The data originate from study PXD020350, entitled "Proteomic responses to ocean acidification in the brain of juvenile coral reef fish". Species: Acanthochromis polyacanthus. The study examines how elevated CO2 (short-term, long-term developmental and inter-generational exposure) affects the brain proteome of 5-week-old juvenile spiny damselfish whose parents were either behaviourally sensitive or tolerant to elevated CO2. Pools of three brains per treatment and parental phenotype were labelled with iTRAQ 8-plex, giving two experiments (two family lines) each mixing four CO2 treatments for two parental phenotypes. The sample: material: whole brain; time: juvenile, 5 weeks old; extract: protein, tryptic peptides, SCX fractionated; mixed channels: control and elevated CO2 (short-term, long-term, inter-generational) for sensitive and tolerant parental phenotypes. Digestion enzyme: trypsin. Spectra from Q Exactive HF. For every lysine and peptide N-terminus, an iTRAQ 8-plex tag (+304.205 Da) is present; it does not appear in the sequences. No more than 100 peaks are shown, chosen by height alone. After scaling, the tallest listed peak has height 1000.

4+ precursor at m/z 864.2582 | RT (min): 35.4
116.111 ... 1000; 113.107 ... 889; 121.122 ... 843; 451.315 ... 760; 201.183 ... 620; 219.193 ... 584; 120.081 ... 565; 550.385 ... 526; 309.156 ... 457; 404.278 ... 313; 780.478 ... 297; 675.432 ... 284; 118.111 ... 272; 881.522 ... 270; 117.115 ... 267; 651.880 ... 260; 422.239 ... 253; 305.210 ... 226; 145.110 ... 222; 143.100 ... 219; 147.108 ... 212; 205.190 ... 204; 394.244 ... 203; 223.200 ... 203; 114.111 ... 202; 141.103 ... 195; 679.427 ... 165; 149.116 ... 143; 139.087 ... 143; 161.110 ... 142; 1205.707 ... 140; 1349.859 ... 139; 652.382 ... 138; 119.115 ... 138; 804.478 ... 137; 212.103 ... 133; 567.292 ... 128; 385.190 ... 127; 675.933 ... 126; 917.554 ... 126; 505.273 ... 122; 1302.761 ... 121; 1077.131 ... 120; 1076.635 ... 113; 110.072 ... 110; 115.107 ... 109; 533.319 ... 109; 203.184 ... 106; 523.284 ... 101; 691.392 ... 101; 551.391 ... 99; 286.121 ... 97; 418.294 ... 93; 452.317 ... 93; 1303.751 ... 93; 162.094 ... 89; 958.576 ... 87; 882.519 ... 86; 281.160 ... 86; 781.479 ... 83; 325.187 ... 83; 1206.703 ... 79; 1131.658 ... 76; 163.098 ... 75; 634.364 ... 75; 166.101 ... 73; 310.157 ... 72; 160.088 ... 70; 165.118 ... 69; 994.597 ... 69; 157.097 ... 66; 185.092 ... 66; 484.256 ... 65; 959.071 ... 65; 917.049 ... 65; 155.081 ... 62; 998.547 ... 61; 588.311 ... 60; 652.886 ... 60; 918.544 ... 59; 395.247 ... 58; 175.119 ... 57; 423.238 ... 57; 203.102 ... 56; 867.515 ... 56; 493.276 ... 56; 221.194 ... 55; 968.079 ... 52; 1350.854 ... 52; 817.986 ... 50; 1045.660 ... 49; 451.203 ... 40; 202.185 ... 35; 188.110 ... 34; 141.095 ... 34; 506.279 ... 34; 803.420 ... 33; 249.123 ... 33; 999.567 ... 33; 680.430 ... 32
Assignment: VETGILKPGMVVTFAPPNLTTEVK (very high)
PTMs: only the fixed ones
Theoretical neutral mass: 3453.0085 Da
Mass error: -1.4 ppm
Matched intensity: 63%
Bonds covered: 18 of 23
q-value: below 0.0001
Source protein: Eukaryotic translation elongation factor 1 alpha 1, like 1 (A0A3Q1G2P8)
Location: 113-136
Observed mass: 3453.004 Da
Annotated peaks: 451.315 y1 | 550.385 y2 | 679.427 y3 | 780.478 y4 | 881.522 y5 | 994.597 y6 | 1205.707 y8 | 1302.761 y9 | 651.880 y9(2+) | 404.278 b1 | 533.319 b2 | 634.364 b3 | 691.392 b4 | 804.478 b5 | 917.554 b6 | 1349.859 b7 | 675.432 b7(2+) | 817.986 b10(2+) | 867.515 b11(2+) | 917.049 b12(2+) | 1076.635 b15(2+) | 958.576 b13-H2O(2+) | 286.121 int(PGM) | 309.156 int(PPN) | 325.187 int(PNL) | 385.190 int(PGMV) | 422.239 int(PPNL) | 484.256 int(PGMVV) | 523.284 int(PPNLT) | 305.210 tag ion | 113.107 reporter ion | 114.111 reporter ion | 115.107 reporter ion | 116.111 reporter ion | 117.115 reporter ion | 118.111 reporter ion | 119.115 reporter ion | 121.122 reporter ion | 310.157 int(PPN)+i | 452.317 y1+i | 551.391 y2+i | 652.382 y9(2+)+i | 652.886 y9(2+)+2i | 675.933 b7(2+)+i | 680.430 y3+i | 781.479 y4+i | 882.519 y5+i | 959.071 b13-H2O(2+)+i | 1077.131 b15(2+)+i | 1206.703 y8+i | 1350.854 b7+i